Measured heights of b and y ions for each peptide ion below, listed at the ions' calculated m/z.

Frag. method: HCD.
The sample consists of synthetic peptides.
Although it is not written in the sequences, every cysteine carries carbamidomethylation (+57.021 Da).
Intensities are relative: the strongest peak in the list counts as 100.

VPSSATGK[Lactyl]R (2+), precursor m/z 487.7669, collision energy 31
{438.233, 100} y8++
{175.119, 60} y1
{778.405, 47} y7
{691.373, 21} y6
{197.128, 14} b2
{875.458, 14} y8
{533.304, 14} y4
{604.341, 10} y5
{432.257, 8} y3
{284.160, 5} b3
{371.193, 2} b4
{442.230, 1} b5
{389.706, 1} y7++
{375.235, 1} y2
{302.674, 1} y5++
{346.190, 1} y6++
{543.277, 1} b6

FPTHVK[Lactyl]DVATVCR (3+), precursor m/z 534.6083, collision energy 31
{897.446, 100} b7
{175.119, 91} y1
{449.227, 74} b7++
{391.713, 29} b6++
{582.303, 23} b5
{996.515, 20} b8
{483.235, 16} b4
{245.128, 15} b2
{782.420, 15} b6
{1067.552, 4} b9
{1020.514, 3} y8
{346.176, 2} b3
{1168.600, 2} b10
{242.121, 2} b4++

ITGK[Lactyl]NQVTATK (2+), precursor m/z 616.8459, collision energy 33
{1018.553, 100} y9
{761.415, 74} y7
{420.245, 50} y4
{1119.600, 46} y10
{215.139, 30} b2
{319.198, 23} y3
{248.160, 23} y2
{519.314, 21} y5
{560.304, 17} y10++
{647.372, 16} y6
{961.531, 14} y8
{147.113, 14} y1
{481.269, 9} y8++
{509.780, 5} y9++
{472.277, 4} b4
{714.378, 3} b6
{586.320, 3} b5
{813.446, 1} b7
{272.160, 1} b3
{1086.579, 1} b10
{914.494, 1} b8
{985.531, 1} b9
{457.751, 1} b8++
{357.693, 1} b6++
{407.227, 1} b7++
{381.211, 1} y7++

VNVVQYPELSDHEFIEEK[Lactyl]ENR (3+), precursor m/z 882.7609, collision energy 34
{214.119, 100} b2
{972.453, 57} y15++
{313.187, 45} b3
{175.119, 23} y1
{1053.984, 23} y16++
{1136.558, 21} y8
{1265.601, 19} y9
{876.406, 17} y6
{1402.660, 16} y10
{1604.719, 15} y12
{989.490, 11} y7
{747.363, 10} y5
{618.321, 9} y4
{289.162, 8} y2
{1943.898, 8} y15
{1167.548, 8} y18++
{1517.687, 8} y11
{859.405, 6} y13++
{701.833, 5} y10++
{418.204, 5} y3
{412.255, 4} b4
{1717.803, 4} y13
{1118.014, 4} y17++
{802.863, 2} y12++
{1217.082, 2} y19++
{923.926, 2} y14++

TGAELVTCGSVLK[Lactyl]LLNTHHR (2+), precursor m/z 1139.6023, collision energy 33
{359.156, 100} b4
{1203.696, 87} y9
{1446.818, 79} y12
{472.240, 78} b5
{890.495, 65} y7
{777.411, 61} y6
{1090.612, 58} y8
{664.327, 55} y5
{175.119, 54} y1
{312.178, 50} y2
{230.114, 42} b3
{449.237, 32} y3
{550.284, 29} y4
{1389.796, 28} y11
{1302.764, 27} y10
{159.076, 23} b2
{571.309, 19} b6

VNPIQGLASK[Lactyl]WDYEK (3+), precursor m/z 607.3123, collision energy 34
{740.325, 100} y5
{214.119, 67} b2
{1027.473, 58} y7
{609.336, 41} b6
{1098.510, 40} y8
{554.246, 39} y4
{147.113, 35} y1
{439.219, 33} y3
{940.441, 32} y6
{552.314, 18} b5
{424.255, 16} b4
{1268.616, 14} y10
{722.420, 13} b7
{276.155, 12} y2
{311.171, 11} b3